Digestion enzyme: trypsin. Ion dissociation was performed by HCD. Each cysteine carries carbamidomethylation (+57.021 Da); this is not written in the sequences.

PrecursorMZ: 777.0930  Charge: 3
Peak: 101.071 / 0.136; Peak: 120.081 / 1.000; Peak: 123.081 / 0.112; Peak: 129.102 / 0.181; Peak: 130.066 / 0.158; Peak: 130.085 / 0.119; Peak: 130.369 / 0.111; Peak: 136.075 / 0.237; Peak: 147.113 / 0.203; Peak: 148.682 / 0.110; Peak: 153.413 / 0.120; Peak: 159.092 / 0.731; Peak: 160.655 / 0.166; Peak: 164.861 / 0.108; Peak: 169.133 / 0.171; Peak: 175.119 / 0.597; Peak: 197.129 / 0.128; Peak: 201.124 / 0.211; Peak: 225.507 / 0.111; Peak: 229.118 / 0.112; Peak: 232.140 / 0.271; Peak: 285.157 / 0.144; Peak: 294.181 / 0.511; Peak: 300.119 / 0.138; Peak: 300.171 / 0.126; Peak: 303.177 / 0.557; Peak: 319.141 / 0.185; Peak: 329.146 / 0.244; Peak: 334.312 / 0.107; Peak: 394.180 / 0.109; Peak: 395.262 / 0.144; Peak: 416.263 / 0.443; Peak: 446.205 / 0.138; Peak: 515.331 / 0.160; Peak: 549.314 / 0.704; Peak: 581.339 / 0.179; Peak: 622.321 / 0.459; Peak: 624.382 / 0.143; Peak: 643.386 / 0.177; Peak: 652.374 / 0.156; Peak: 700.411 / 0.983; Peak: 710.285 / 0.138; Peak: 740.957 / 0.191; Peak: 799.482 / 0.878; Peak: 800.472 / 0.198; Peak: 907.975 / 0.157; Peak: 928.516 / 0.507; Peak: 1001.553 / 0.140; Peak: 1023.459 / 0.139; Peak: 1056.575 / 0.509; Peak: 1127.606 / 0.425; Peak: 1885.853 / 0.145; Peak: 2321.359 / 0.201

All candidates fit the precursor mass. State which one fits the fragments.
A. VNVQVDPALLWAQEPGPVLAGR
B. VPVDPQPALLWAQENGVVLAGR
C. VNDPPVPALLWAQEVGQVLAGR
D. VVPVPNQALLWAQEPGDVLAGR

Option C.

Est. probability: 0.99
Labelled peaks: imm. Q 101.071, imm. W 159.092, int. PV-CO 169.133, y(1) 175.119, int. PV 197.129, int. EV-CO 201.124, int. EV 229.118, y(2) 232.140, int. VGQ 285.157, int. PPV 294.181, int. LW 300.171, y(3) 303.177, b(3) 329.146, int. PALL 395.262, y(4) 416.263, y(5) 515.331, int. PALLW 581.339, b(6) 622.321, y(6) 643.386, y(7) 700.411, y(8) 799.482, y(9) 928.516, y(10) 1056.575, y(11) 1127.606